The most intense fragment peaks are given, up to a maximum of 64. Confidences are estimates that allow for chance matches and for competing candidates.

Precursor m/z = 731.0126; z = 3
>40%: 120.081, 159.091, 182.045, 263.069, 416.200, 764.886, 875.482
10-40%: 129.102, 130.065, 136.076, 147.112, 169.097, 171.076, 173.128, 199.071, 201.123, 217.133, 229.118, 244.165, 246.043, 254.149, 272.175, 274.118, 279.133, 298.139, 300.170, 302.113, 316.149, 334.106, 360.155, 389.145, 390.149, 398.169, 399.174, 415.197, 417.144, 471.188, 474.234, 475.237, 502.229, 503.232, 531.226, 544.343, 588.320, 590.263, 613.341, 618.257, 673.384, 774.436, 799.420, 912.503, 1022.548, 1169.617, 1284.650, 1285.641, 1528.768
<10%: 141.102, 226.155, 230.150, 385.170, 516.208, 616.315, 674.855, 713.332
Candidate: DM(+15.99)ATVEPFDFFTTEATKPK [confident, 99%]
PTMs: oxidation on M2
Monoisotopic mass: 2190.0191 Da
Matched intensity: 36%
From protein: Uncharacterized protein (AXG93_399s1250, A0A176WL04)
Peak labels: y1 at 147.112, y2 at 244.165, y5 at 544.343, y6 at 673.384, y7 at 774.436, y8 at 875.482, y9 at 1022.548, y10 at 1169.617, y11 at 1284.650, y13 at 1528.768, y13++ at 764.886, b2 at 263.069, b3 at 334.106, y1-H2O at 129.102, y2-H2O at 226.155, b2-CH4SO at 199.071, b4-H2O at 417.144, b5-H2O at 516.208, int(PFD) at 360.155, imm(F) at 120.081

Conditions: Taxonomy: Marchantia polymorpha. The peptides result from digestion with trypsin. Fragmentation by HCD; spectra measured on Orbitrap Exploris 480.